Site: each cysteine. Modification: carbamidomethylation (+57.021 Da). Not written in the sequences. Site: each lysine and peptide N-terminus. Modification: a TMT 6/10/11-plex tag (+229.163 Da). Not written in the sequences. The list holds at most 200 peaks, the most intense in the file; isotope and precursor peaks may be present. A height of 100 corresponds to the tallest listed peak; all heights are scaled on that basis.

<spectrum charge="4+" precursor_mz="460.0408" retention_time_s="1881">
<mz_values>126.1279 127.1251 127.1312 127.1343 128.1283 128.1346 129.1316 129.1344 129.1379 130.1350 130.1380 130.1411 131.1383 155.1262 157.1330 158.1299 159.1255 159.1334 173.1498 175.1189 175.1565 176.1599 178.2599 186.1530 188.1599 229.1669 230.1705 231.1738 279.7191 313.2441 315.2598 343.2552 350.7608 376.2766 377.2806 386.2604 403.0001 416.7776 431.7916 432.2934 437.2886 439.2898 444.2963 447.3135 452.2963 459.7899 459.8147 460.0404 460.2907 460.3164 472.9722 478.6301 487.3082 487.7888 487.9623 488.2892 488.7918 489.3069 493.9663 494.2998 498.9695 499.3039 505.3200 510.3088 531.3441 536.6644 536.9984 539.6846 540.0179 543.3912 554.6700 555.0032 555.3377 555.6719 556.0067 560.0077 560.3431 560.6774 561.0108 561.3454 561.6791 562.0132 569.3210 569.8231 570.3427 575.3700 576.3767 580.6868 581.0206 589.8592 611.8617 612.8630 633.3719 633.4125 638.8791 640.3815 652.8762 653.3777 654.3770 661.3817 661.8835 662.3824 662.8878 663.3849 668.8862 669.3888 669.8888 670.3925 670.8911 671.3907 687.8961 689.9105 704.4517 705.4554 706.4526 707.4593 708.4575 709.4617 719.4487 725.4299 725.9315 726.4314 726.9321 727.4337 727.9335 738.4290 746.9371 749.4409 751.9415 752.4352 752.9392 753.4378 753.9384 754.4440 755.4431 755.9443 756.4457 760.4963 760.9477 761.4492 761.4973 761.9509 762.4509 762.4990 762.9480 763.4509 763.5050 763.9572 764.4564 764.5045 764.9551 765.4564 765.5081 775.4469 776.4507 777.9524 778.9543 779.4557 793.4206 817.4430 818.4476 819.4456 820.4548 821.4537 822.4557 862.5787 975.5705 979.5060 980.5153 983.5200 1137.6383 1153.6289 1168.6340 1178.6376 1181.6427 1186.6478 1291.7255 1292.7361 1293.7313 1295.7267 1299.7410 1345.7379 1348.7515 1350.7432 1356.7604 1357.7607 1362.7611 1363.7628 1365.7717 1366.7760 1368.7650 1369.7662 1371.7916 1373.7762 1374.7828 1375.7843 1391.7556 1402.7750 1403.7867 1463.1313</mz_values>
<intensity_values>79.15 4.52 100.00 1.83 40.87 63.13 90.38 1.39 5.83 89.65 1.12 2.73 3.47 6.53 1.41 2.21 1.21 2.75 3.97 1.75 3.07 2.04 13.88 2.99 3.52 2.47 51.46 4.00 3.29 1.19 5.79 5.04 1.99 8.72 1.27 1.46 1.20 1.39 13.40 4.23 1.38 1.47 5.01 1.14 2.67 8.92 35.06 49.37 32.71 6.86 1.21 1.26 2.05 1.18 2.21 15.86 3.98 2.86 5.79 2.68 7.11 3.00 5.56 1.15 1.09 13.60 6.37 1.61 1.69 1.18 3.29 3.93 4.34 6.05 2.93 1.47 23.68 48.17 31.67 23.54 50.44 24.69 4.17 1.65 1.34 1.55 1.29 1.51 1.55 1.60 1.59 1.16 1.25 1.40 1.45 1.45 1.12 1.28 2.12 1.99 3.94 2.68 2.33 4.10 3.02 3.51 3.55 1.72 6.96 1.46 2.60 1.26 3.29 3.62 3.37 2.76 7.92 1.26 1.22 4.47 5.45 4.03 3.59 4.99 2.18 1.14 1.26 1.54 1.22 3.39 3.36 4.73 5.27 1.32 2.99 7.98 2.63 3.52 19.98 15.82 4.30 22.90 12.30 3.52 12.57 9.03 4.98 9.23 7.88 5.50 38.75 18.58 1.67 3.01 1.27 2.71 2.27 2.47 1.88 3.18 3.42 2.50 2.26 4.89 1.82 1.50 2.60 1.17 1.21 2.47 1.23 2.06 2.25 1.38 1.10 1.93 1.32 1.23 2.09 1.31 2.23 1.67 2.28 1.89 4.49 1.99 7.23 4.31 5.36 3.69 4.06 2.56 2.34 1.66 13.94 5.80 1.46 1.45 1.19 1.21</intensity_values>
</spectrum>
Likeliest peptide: IKCDKEK
Estimated confidence: very likely
Modifications: only the fixed ones | Formula: C70[13C]16H149N15[15N]4O21S | Bonds covered: 6 of 6 | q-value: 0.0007 | Protein's organism: Cricetulus griseus | Precursor neutral mass: 1836.134 Da | Residues the ladder does not order: none
Identified fragments: 376.2766 y1, 505.3200 y2, 862.5787 y3, 431.7916 y3(2+), 489.3069 y4(2+), 1137.6383 y5, 569.3210 y5(2+), 498.9695 y6(3+), 343.2552 b1, 350.7608 b2(2+), 975.5705 b4, 488.2892 b4(2+), 487.9623 b6(3+), 487.3082 y2-H2O, 315.2598 a1, 460.0404 p(4+), 230.1705 tag ion, 126.1279 reporter, 127.1251 reporter, 127.1312 reporter, 127.1343 reporter, 128.1283 reporter, 128.1346 reporter, 129.1316 reporter, 129.1344 reporter, 129.1379 reporter, 130.1350 reporter, 130.1380 reporter, 130.1411 reporter, 131.1383 reporter, 231.1738 tag ion isotope, 377.2806 y1 isotope, 432.2934 y3(2+) isotope, 460.2907 p(4+) isotope, 488.7918 b4(2+) isotope, 499.3039 y6(3+) isotope, 569.8231 y5(2+) isotope

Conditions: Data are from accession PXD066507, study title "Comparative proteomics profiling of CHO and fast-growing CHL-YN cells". This sample is of Cricetulus griseus origin. Sample conditions: tmt channels: CHO-K1-IgG cells, CHL-YN-IgG cells, lung tissue (triplicates); fraction: 24. Protease: trypsin. Peptides were fragmented with HCD and the spectra were recorded on Orbitrap Fusion Lumos.